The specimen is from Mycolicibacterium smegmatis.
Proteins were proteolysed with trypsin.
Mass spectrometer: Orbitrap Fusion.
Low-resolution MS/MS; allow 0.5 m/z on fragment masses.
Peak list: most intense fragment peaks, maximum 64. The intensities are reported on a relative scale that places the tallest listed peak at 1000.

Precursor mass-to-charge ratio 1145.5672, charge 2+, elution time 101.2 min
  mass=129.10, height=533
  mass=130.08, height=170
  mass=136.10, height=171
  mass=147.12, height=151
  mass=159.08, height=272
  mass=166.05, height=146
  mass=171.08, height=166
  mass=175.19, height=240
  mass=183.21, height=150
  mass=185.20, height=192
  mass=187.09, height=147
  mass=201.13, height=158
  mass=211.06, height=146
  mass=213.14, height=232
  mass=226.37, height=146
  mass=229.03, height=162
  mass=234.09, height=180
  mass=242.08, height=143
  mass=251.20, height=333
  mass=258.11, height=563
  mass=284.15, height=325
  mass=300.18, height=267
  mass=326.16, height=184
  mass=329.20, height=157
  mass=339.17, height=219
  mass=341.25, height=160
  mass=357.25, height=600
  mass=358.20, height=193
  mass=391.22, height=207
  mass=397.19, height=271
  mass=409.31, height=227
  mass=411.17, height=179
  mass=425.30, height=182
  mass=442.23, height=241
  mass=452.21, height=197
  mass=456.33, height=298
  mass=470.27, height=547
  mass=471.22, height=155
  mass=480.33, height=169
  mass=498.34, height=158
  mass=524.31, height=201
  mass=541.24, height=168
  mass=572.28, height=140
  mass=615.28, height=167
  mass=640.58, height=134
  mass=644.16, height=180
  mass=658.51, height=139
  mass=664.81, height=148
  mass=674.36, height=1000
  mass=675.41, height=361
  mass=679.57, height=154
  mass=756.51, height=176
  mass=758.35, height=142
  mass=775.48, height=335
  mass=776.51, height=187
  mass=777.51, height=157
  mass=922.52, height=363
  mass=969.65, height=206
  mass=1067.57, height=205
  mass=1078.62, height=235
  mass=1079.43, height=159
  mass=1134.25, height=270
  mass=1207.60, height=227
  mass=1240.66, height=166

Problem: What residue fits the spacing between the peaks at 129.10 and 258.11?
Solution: The gap amounts to 129.01; the matching residue is glutamate (E) at residue mass 129.04.

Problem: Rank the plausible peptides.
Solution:
  GAEVLVGNEDVEGVFTPGELMK [99%]

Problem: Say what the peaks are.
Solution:
147.12 → y1
391.22 → y3
674.36 → y6
775.48 → y7
922.52 → y8
1078.62 → y10
1207.60 → y11
129.10 → b2
258.11 → b3
357.25 → b4
470.27 → b5
758.35 → y7-NH3
339.17 → b4-H2O
452.21 → b5-H2O
329.20 → a4
442.23 → a5
358.20 → b4 M+1
471.22 → b5 M+1
675.41 → y6 M+1
776.51 → y7 M+1
1079.43 → y10 M+1

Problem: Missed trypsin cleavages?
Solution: The peptide contains none.

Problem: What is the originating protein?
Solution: OsmC-like protein (MSMEG_2421, A0QV23), residues 21 to 42.